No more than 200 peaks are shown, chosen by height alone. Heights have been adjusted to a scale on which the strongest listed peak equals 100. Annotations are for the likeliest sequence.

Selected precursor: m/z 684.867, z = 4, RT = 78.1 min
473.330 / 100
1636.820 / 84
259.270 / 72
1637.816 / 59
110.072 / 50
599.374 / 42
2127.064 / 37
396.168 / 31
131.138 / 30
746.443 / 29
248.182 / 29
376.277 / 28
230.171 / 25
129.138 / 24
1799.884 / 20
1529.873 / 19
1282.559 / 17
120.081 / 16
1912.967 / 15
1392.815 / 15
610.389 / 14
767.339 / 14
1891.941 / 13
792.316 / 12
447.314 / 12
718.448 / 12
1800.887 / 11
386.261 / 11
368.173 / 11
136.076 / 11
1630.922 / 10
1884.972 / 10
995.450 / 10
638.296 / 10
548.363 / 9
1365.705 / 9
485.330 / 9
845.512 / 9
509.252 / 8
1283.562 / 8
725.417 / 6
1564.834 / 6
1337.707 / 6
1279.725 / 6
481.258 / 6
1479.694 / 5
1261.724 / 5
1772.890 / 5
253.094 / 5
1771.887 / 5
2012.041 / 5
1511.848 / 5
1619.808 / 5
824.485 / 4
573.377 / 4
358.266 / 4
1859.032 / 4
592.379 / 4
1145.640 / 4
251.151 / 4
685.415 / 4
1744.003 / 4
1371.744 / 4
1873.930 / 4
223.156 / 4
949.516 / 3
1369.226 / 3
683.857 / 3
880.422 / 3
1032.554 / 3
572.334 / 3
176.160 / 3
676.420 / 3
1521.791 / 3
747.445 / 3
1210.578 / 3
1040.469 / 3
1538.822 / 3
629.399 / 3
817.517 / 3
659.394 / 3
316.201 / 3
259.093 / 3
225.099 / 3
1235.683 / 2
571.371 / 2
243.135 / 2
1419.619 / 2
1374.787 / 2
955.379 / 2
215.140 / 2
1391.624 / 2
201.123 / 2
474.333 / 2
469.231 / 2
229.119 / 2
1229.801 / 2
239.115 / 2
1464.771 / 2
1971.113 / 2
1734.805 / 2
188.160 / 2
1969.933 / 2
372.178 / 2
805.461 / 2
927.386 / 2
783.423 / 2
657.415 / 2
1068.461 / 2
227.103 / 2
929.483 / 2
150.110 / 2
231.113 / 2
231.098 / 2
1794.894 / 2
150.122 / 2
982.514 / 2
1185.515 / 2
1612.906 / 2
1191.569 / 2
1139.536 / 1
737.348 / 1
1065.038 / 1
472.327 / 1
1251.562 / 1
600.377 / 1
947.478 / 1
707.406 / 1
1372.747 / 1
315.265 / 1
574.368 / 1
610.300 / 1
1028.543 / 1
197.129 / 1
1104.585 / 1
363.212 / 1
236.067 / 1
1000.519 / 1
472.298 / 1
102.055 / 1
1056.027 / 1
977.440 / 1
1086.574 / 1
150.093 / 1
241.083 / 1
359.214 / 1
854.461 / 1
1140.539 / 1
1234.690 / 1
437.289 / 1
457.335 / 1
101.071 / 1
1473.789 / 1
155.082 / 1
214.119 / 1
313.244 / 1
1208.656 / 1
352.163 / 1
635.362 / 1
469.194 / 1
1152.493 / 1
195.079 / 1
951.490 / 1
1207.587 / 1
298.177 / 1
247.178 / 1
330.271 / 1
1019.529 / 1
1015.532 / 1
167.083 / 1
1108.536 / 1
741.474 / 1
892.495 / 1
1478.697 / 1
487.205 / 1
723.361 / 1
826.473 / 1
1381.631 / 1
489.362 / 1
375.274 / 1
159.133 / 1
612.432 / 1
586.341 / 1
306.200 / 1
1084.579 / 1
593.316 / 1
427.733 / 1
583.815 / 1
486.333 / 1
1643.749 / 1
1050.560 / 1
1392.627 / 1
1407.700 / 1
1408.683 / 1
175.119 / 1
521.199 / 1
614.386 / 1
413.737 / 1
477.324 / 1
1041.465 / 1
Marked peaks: y1 +K(+229.16) at 376.277; y2 +P at 473.330; y3 +H at 610.389; y4 +D at 725.417; y4 2+ at 363.212; y5 +V at 824.485; y10 at 1371.744; y15 at 1794.894; y16 +P at 1891.941; b2 +(+229.16)-GV at 386.261; b3 +V at 485.330; b4 +N at 599.374; b5 +F at 746.443; b6 +V at 845.512; b12 at 1365.705; b13 +V at 1464.771; b14 +G at 1521.791; b15 +D at 1636.820; b16 +Y at 1799.884; b17 +L at 1912.967; b18 +V at 2012.041; b19 +D at 2127.064; y3-H2O at 592.379; y4-H2O at 707.406; y16-H2O at 1873.930; b15-NH3 at 1619.808; a2 at 358.266; a3 at 457.335; a5 at 718.448; a6 at 817.517; a12 at 1337.707; a16 at 1771.887; a17 at 1884.972; internal-PG at 155.082; internal-VP at 197.129; internal-VN at 214.119; internal-DH-CO at 225.099; internal-DH at 253.094; internal-VDH at 352.163; internal-PGSGAE(+21.98) at 521.199; immonium H at 110.072; immonium F at 120.081; immonium Y at 136.076; intact tag at 230.171; reporter ion at 129.138; reporter ion at 131.138; y2 13C at 474.333; b3 13C at 486.333; b4 13C at 600.377; b5 13C at 747.445; y10 13C at 1372.747; b15 13C at 1637.816; a16 13C at 1772.890; b16 13C at 1800.887
Peptide call: (+229.16)-GVVNFVPGSGAEVGDYLVDHPK(+229.16) and a sodium ion in place of a proton (+21.982 Da), position not fixed by the fragments
Reliability: high, 90%
Measured neutral mass: 2735.439 Da

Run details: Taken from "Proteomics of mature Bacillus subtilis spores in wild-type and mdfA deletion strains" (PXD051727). The biological material was derived from Bacillus subtilis PY79. Conditions of this sample: strain: PY79; material: mature spores; extract: high pH reversed-phase peptide fraction; fraction: 4. The protease here was trypsin. The instrument in this experiment was Orbitrap Fusion.